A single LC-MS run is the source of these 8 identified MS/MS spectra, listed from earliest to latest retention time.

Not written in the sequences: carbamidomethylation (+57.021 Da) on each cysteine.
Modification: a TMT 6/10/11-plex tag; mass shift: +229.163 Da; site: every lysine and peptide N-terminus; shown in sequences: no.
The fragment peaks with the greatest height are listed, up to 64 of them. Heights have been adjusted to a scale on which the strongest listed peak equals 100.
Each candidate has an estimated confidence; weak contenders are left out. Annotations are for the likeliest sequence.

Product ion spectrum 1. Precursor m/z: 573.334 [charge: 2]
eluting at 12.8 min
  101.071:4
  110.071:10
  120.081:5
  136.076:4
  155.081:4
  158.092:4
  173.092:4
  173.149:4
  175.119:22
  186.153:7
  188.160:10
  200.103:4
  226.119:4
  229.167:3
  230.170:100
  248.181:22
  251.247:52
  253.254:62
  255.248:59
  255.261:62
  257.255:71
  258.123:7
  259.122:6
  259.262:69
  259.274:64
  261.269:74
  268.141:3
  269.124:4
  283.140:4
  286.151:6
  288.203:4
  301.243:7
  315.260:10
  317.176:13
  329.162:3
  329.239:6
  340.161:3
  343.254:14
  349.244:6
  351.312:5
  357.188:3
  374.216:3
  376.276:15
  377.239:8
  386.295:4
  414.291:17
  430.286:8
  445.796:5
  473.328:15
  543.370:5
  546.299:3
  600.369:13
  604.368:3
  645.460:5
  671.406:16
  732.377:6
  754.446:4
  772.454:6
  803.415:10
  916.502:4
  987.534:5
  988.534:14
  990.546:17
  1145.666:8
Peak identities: Imm-Q at 101.071, y1-NH3 at 158.092, y1 at 175.119, tag ion at 230.170, y2-NH3 at 286.151, a1 at 315.260, b1 at 343.254, y3-NH3 at 357.188, y3 at 374.216, a2 at 386.295, b2 at 414.291, y5 at 546.299, b3 at 600.369, b4 at 671.406, y6 at 732.377, b5-H2O at 754.446, b5 at 772.454, y7 at 803.415, precursor at 1145.666
ID: LAWATAQR
ID confidence: probable
Backbone bonds with an ion: 6 of 7 | Protein's organism: Mytilus galloprovincialis | Precursor neutral mass: 1144.653 Da

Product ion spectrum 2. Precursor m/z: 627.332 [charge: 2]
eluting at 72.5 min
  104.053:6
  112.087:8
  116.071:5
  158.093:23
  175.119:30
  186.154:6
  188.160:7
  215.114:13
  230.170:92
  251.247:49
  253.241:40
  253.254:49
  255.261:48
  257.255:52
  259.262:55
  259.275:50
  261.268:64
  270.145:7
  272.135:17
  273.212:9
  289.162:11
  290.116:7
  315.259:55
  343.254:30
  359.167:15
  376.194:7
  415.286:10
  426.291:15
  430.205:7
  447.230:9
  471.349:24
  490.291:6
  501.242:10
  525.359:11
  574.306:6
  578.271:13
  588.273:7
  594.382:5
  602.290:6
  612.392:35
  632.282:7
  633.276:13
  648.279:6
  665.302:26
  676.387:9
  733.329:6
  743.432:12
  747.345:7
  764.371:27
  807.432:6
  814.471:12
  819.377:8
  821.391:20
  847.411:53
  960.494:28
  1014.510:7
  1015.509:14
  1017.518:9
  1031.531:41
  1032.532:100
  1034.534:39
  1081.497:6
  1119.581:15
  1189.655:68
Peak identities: Imm-M at 104.053, Imm-R-NH3 at 112.087, y1-NH3 at 158.093, y1 at 175.119, y2-NH3 at 215.114, tag ion at 230.170, y3-NH3 at 272.135, y3 at 289.162, int(SMA) at 290.116, a1 at 315.259, b1 at 343.254, y4-NH3 at 359.167, y4 at 376.194, b2-CH4SO at 426.291, y5-NH3 at 430.205, y5 at 447.230, b2 at 490.291, b3-CH4SO at 525.359, y6 at 578.271, b4-CH4SO at 612.392, y7-NH3 at 648.279, y7 at 665.302, b4 at 676.387, b5-CH4SO at 743.432, y8-NH3 at 747.345, y8 at 764.371, b5 at 807.432, b6-CH4SO at 814.471, y9-CH4SO at 847.411
ID: LM[Oxidation]VSMASGGR
ID confidence: secure
Backbone bonds with an ion: 8 of 9 | Precursor neutral mass: 1252.649 Da

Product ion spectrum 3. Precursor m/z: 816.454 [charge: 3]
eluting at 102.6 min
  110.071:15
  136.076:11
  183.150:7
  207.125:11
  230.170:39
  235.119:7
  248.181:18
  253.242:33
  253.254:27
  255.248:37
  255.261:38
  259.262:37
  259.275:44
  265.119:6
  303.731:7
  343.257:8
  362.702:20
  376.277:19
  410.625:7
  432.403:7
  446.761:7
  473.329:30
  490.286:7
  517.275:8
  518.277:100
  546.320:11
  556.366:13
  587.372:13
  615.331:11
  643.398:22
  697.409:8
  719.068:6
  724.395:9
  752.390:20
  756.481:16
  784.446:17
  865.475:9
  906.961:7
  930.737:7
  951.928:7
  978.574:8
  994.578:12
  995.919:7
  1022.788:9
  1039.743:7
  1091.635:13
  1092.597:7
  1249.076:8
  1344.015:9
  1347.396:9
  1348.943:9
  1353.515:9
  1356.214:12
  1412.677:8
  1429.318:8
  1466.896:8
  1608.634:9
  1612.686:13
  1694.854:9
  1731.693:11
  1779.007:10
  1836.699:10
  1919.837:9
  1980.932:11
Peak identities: Imm-H at 110.071, tag ion at 230.170, y1 at 376.277, y2 at 473.329, a3 at 490.286, b3 at 518.277, y3 at 587.372, b4 at 615.331, a5 at 724.395, b5 at 752.390, b6 at 865.475, b8 at 1092.597
ID: SSNPHILNISPPLNM[Oxidation]NPK
ID confidence: secure
Backbone bonds with an ion: 8 of 17 | Protein's organism: Mytilus galloprovincialis | Precursor neutral mass: 2446.340 Da

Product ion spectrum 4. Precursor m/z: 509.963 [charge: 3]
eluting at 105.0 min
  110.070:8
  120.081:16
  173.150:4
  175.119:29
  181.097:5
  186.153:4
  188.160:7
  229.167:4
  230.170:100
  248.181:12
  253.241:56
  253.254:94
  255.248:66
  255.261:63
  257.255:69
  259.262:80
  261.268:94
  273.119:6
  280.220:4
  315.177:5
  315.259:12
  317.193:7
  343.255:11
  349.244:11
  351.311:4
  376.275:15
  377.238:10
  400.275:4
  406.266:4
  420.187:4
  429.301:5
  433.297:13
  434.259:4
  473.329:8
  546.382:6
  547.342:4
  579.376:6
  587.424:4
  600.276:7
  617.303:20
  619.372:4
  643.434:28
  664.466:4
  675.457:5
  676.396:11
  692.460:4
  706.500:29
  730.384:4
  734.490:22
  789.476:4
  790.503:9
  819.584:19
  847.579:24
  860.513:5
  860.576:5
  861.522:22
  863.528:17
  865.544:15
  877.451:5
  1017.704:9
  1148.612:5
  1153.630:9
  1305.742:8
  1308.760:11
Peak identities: Imm-F at 120.081, y1 at 175.119, tag ion at 230.170, y2-NH3 at 273.119, y3-NH3 at 420.187, b1 at 587.424, y5-CH4SO at 617.303, a2 at 706.500, y6-CH4SO at 730.384, b2 at 734.490, a3 at 819.584, b3 at 847.579, y7-CH4SO at 877.451
ID: KFIPM[Oxidation]FDR
ID confidence: probable
Backbone bonds with an ion: 4 of 7 | Protein's organism: Mytilus galloprovincialis | Precursor neutral mass: 1526.867 Da

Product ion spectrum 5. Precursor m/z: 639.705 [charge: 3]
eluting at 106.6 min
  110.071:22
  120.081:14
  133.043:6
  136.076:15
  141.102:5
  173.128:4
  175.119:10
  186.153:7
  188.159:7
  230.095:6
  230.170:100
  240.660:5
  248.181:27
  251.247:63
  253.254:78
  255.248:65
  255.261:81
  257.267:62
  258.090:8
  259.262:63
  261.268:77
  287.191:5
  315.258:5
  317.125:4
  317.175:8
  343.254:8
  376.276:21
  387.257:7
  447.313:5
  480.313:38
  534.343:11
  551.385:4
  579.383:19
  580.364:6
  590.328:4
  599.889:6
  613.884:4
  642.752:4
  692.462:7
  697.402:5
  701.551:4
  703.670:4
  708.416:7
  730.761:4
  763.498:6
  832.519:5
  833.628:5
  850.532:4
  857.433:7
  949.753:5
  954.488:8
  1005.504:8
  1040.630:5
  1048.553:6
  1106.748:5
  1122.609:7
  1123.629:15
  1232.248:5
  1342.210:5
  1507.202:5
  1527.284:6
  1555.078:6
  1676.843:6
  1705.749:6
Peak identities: Imm-H at 110.071, Imm-C(cam) at 133.043, Imm-Y at 136.076, tag ion at 230.170, b2 2+ at 240.660, a1 at 315.258, b1 at 343.254, y1 at 376.276, y2 at 447.313, b2 at 480.313, y3 at 534.343, a3 at 551.385, b3 at 579.383, b4 at 692.462, y4 at 697.402, b5 at 763.498, b6-H2O at 832.519, b6 at 850.532, y5 at 857.433, y6 at 954.488
ID: LHVIASLPCYSAK
ID confidence: secure
Backbone bonds with an ion: 12 of 12 | Protein's organism: Mytilus galloprovincialis | Precursor neutral mass: 1916.093 Da

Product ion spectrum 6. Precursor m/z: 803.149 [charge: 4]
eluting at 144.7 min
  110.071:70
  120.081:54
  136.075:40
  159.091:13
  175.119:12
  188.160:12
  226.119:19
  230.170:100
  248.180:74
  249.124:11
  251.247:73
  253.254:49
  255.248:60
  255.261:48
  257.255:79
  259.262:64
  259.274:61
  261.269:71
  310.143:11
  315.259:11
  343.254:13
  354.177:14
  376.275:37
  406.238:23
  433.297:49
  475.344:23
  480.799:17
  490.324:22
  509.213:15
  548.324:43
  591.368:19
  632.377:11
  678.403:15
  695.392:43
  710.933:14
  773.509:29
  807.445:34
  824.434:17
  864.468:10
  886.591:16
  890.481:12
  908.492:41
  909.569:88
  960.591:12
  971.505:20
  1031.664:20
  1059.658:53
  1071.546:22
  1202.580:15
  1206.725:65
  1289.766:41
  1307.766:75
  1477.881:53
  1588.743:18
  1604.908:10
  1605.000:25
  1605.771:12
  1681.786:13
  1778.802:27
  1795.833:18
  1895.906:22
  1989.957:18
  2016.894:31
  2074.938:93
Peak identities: Imm-F at 120.081, Imm-Y at 136.075, Imm-W at 159.091, y1 at 175.119, tag ion at 230.170, a1 at 315.259, b1 at 343.254, b2 at 490.324, y4 at 509.213, b3 at 591.368, b4 at 678.403, b5 at 807.445, b6-H2O at 890.481, b6 at 908.492, b7 at 1071.546, y11 at 1681.786, y12-NH3 at 1778.802, y12 at 1795.833
ID: LFTSETYMLVNWNKEDRDSSCR
ID confidence: secure
Backbone bonds with an ion: 11 of 21 | Protein's organism: Mytilus galloprovincialis | Precursor neutral mass: 3208.567 Da

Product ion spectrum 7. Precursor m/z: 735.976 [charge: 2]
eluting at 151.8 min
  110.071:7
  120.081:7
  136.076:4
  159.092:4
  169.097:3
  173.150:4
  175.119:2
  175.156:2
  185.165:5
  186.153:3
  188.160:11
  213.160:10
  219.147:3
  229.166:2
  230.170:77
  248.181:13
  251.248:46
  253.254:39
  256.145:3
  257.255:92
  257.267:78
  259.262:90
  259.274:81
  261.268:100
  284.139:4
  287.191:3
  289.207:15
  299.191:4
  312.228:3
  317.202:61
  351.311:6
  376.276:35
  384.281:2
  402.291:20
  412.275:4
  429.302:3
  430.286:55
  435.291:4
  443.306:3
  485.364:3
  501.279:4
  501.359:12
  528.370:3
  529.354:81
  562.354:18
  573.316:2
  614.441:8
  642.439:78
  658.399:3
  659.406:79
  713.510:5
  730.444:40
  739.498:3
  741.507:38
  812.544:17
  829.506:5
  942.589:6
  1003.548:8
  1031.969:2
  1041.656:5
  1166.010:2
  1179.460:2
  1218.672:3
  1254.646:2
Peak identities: Imm-W at 159.092, int(AP) at 169.097, int(IV-CO) at 185.165, int(IV) at 213.160, tag ion at 230.170, int(PW-CO) at 256.145, int(PW) at 284.139, a1 at 289.207, int(VLV) at 312.228, b1 at 317.202, y1 at 376.276, a2 at 402.291, b2-H2O at 412.275, b2 at 430.286, a3 at 501.359, b3 at 529.354, y2 at 562.354, a4 at 614.441, b4 at 642.439, y3 at 659.406, a5 at 713.510, y4 at 730.444, b5 at 741.507, b6 at 812.544, y5 at 829.506, y6 at 942.589, y7 at 1041.656
ID: SIVLVAPWK
ID confidence: secure
Backbone bonds with an ion: 8 of 8 | Precursor neutral mass: 1469.937 Da

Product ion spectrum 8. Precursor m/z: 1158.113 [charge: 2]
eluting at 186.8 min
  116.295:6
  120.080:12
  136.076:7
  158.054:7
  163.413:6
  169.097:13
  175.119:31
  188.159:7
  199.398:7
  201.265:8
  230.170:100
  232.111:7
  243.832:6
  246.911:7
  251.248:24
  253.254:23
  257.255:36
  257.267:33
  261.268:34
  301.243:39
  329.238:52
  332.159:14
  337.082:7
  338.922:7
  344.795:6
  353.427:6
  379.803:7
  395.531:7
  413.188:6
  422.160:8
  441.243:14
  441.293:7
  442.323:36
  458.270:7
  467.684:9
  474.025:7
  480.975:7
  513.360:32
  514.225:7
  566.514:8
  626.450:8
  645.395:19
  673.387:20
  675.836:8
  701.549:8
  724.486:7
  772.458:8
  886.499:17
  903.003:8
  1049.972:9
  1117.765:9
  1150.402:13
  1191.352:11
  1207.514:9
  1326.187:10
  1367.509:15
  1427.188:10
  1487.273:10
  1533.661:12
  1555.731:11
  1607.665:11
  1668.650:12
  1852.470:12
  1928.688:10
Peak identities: Imm-F at 120.080, Imm-Y at 136.076, y1 at 175.119, tag ion at 230.170, a1 at 301.243, b1 at 329.238, int(PAY) at 332.159, y4-NH3 at 441.243, b2 at 442.323, y4 at 458.270, b3 at 513.360, a4 at 645.395, b4 at 673.387, b5 at 772.458, b6 at 886.499
ID: VLACVNFQAPAYFFPSVR
ID confidence: probable
Backbone bonds with an ion: 8 of 17 | Protein's organism: Mytilus galloprovincialis | Precursor neutral mass: 2314.211 Da

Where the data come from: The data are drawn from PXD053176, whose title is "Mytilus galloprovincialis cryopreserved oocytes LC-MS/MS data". The material is from Mytilus galloprovincialis. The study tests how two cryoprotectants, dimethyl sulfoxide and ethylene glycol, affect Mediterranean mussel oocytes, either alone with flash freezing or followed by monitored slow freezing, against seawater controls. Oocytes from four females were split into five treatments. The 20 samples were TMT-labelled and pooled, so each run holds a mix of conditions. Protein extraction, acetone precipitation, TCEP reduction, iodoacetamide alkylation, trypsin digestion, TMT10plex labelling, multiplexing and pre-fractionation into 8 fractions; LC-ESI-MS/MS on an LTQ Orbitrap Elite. Sample conditions: material: oocytes; multiplexed conditions: seawater control, DMSO 1.5 M, ethylene glycol 1.5 M, each cryoprotectant with flash freezing or monitored slow freezing; fraction: 8. The digest was prepared with trypsin. These spectra were measured on LTQ Orbitrap Elite.